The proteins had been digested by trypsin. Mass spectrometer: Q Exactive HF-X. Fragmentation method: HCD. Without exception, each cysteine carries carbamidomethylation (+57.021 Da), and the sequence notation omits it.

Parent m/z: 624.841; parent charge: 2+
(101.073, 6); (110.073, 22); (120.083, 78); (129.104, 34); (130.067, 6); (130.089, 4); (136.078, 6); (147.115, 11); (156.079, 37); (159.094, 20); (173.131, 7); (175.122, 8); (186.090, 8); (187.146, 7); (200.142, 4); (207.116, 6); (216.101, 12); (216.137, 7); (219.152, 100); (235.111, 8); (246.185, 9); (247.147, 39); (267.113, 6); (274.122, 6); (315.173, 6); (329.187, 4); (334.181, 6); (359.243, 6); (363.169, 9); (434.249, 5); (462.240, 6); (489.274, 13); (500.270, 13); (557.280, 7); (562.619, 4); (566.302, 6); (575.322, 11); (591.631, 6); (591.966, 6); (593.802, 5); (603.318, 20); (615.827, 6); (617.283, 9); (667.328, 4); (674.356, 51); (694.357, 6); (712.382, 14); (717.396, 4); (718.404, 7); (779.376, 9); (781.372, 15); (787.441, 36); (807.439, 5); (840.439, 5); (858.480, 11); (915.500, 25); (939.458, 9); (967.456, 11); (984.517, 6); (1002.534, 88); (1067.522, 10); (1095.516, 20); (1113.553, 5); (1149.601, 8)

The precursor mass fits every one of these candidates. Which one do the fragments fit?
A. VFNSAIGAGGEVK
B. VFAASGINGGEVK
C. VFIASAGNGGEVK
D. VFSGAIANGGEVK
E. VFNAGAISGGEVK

VFSGAIANGGEVK, candidate D. Count of matched b and y ions: 6 for A, 7 for B, 7 for C, 14 for D and 6 for E.

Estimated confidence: 0.99
Peaks accounted for: 219.152 = a2; 1002.534 = y11; 120.083 = imm. F; 674.356 = y7; 247.147 = b2; 787.441 = y8; 129.104 = y1-H2O; 915.500 = y10; 603.318 = y6; 489.274 = y5; 216.101 = internal SGA; 147.115 = y1; 575.322 = b6; 858.480 = y9; 246.185 = y2; 363.169 = internal FSGA; 235.111 = internal FS; 186.090 = internal AN; 1149.601 = y12; 462.240 = b5; 566.302 = y12-H2O++; 334.181 = b3; 207.116 = internal FS-CO; 984.517 = y11-H2O; 130.089 = y1-NH3; 329.187 = internal SGAI
Probable co-eluting peptide: VSKDDTLSWQHTDAIR/3 at m/z 624.66, with 175.122 = y1; 359.243 = y3; 712.382 = y6; 840.439 = y7; 1113.553 = y9